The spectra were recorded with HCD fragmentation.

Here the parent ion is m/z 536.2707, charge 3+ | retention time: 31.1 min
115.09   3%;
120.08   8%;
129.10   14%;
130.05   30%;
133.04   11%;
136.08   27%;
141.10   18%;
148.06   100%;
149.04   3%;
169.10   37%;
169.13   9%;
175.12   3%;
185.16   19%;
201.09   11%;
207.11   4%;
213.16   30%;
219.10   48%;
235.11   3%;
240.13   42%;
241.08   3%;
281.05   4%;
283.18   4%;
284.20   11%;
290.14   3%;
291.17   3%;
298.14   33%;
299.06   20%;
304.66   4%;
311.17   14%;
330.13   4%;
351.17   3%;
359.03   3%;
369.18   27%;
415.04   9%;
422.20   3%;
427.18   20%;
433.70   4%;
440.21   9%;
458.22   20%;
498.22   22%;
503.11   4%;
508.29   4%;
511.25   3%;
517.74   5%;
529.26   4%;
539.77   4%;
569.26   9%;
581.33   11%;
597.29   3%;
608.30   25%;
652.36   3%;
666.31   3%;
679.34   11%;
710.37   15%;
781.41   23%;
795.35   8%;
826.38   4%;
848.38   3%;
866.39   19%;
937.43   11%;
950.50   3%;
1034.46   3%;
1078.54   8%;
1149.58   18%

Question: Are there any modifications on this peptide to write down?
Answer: No, none.

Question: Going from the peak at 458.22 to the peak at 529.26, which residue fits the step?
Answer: Difference 71.04, in line with alanine (A) (residue mass 71.04).

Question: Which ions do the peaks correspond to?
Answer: {"148.06": "y1 +E", "219.10": "y2 +A", "290.14": "y3 +A", "458.22": "y5 +PA", "529.26": "y6 +A", "213.16": "b2 +VL", "284.20": "b3 +A", "581.33": "b6 +PAE", "710.37": "b7 +E", "781.41": "b8 +A", "1078.54": "b11 +PAE", "1149.58": "b12 +A", "130.05": "y1-H2O", "201.09": "y2-H2O", "440.21": "y5-H2O", "511.25": "y6-H2O", "185.16": "a2", "141.10": "internal-AP-CO", "169.10": "internal-AP", "240.13": "internal-APA", "298.14": "internal-PAE", "311.17": "internal-APAA", "330.13": "internal-AEE", "369.18": "internal-APAE", "427.18": "internal-PAEE", "498.22": "internal-PAEEA"}

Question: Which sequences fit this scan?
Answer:
1) VLAPAEEAPAEAPAAAE (99%)

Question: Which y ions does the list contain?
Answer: y1, y2, y3, y5 and y6.

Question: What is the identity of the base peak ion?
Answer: m/z 148.06 corresponds to y1, i.e. the last residue (E), charge 1+.

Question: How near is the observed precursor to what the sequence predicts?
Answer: The calculated value is m/z 536.2701, and the resulting error is +1.0 ppm.

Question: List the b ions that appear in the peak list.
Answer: b2, b3, b6, b7, b8, b11 and b12.